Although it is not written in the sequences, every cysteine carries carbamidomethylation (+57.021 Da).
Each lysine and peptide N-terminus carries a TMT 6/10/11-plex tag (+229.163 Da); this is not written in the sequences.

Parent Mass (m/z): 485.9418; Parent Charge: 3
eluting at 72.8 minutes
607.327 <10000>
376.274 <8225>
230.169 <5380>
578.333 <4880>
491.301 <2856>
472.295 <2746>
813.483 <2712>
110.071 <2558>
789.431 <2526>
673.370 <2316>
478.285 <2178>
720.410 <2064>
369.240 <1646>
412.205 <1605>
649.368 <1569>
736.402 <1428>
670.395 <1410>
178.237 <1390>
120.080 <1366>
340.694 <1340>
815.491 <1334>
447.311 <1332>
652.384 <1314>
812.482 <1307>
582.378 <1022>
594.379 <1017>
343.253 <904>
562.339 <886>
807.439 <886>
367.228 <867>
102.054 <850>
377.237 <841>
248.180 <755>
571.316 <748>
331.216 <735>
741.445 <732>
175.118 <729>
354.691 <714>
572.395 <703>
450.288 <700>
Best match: TFEISASDK
Reliability: 99%
Chemical formula: C59[13C]8H108N12[15N]2O21 | Calculated monoisotopic mass: 1454.8023 Da | Matched intensity: 58% | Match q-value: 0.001 | Protein's organism: Felis catus | Observed mass: 1454.804 Da
Labelled peaks:
m/z 102.054: immonium E
m/z 120.080: immonium F
m/z 230.169: tag ion
m/z 331.216: b1
m/z 376.274: y1
m/z 450.288: a2
m/z 478.285: b2
m/z 491.301: y2
m/z 578.333: y3
m/z 607.327: b3
m/z 649.368: y4
m/z 720.410: b4
m/z 736.402: y5
m/z 789.431: b5-H2O
m/z 807.439: b5

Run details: The biological material was derived from Felis catus. The study profiles metabolic reprogramming in the kidneys of domestic cats with spontaneous chronic kidney disease, comparing healthy controls, early-stage (IRIS 1/2) and late-stage (IRIS 3/4) CKD. Renal cortex and medulla proteomes were measured with TMT 6-plex multiplexing, with pooled reference channels in every set, alongside serum metabolomics and tissue RNA-seq. Conditions of this sample: material: kidney cortex. The digestion used trypsin. MS instrument: Orbitrap Fusion Lumos.